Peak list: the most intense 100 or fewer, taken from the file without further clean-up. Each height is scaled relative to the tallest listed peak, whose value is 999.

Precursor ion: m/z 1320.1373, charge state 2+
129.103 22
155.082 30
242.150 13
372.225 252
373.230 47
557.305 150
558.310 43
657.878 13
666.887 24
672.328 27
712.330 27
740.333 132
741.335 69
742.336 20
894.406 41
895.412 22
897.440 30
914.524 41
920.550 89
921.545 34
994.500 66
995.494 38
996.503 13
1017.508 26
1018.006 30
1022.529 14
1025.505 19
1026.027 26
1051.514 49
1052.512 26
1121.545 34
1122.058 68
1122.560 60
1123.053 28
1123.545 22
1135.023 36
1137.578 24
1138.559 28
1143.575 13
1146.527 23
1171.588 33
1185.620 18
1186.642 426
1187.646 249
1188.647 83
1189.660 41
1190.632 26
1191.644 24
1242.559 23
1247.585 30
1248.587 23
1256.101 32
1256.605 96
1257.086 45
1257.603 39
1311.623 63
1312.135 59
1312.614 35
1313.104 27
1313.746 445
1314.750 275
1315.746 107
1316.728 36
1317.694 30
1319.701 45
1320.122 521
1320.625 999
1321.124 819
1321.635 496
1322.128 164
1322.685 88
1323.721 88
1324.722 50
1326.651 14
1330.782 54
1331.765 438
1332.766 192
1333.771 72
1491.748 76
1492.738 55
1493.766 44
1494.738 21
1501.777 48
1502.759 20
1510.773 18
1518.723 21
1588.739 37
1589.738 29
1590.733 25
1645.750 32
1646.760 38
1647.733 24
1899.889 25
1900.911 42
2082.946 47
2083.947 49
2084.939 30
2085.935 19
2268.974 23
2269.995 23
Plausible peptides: {"GAPGDRGEPGPPGPAGFAGPPGADGQPGAK": "99%"}
Monoisotopic mass: 2638.2524 Da | Precursor error: +2.9 ppm | Matched intensity: 50% | From protein: Collagen alpha-1(I) chain (COL1A1, P02452) | Position in protein: 797-826 | Neutral mass: 2638.260 Da | Residues the ladder does not order: G1-A2, P3-D5, R6-E8, P9-G10, P11-G13, G16-A18, P21-A23, G25-Q26, P27-K30
Fragment ions: 129.103 = y1-H2O | 372.225 = y4 | 373.230 = y4 isotope | 557.305 = y6 | 558.310 = y6 isotope | 672.328 = y7 | 740.333 = b8 | 741.335 = b8 isotope | 742.336 = b8 2nd isotope | 894.406 = b10 | 895.412 = b10 isotope | 897.440 = y10 | 994.500 = y11 | 1051.514 = y12 | 1052.512 = y12 isotope | 1121.545 = y25++ | 1242.559 = b14 | 1247.585 = y28-NH3++ | 1256.101 = y28++ | 1311.623 = precursor-NH3++ | 1312.135 = precursor-NH3++ isotope | 1320.122 = precursor++ | 1320.625 = precursor++ isotope | 1321.124 = precursor++ 2nd isotope | 1321.635 = precursor++ 3rd isotope | 1326.651 = y15 | 1494.738 = y17 | 1588.739 = b18 | 1589.738 = b18 isotope | 1590.733 = b18 2nd isotope | 1645.750 = b19 | 1646.760 = b19 isotope | 2082.946 = b24 | 2083.947 = b24 isotope | 2084.939 = b24 2nd isotope | 2085.935 = b24 3rd isotope

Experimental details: The material is from Homo sapiens. Sample details: material: cultured cells; method: SILAC triplex (light, medium, heavy), Q Exactive HCD DDA; mixed cell types: embryonic stem cells, embryonic stem cell-derived MSC, bone marrow-derived MSC; extract: nuclear protein fraction; fraction: 2. Protease: trypsin. Fragmentation | HCD.